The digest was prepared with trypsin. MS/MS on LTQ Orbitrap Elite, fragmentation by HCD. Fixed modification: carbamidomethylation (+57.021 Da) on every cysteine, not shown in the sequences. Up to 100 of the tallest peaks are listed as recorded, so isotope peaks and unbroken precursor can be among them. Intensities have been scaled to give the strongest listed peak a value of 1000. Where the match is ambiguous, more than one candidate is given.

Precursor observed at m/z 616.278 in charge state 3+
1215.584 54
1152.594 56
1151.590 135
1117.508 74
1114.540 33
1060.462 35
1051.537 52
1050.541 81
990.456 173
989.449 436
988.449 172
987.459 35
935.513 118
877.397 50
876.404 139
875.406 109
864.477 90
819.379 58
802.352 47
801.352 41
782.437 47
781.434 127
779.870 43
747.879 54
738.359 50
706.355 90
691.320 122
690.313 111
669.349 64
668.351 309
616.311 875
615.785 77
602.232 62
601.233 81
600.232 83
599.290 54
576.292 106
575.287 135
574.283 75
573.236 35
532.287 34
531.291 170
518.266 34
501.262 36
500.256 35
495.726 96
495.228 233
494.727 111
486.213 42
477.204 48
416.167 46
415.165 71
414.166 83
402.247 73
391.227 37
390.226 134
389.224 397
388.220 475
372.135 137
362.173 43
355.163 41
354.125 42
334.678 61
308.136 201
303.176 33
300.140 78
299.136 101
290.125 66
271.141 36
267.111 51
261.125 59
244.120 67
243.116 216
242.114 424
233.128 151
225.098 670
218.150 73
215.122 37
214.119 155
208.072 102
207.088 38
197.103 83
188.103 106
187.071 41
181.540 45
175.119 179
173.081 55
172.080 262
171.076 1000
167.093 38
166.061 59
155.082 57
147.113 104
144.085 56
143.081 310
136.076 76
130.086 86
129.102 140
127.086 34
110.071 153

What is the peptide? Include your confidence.
SHM(+15.99)PYTDAM(+15.99)IHEVQR
Conf.: 0.99

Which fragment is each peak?
- immonium H, 110.071
- immonium Y, 136.076
- y1, 175.119
- a2, 197.103
- b2-H2O, 207.088
- b2, 225.098
- y2, 303.176
- b3-CH4SO, 308.136
- y5(2+), 334.678
- b3-H2O, 354.125
- int PYT, 362.173
- b3, 372.135
- y3, 402.247
- y8(2+), 500.256
- y4, 531.291
- y10-H2O(2+), 599.290
- y5, 668.351
- y5+i, 669.349
- y12-CH4SO(2+), 706.355
- y12(2+), 738.359
- y6, 781.434
- y6+i, 782.437
- y7-CH4SO, 864.477
- y8-CH4SO, 935.513
- y9-CH4SO, 1050.541
- y9-CH4SO+i, 1051.537
- y9, 1114.540
- y10-CH4SO, 1151.590
- y10-CH4SO+i, 1152.594
- y10, 1215.584

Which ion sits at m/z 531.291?
The ion observed at m/z 531.291 is y4. It represents the last 4 residues (EVQR), charge 1+.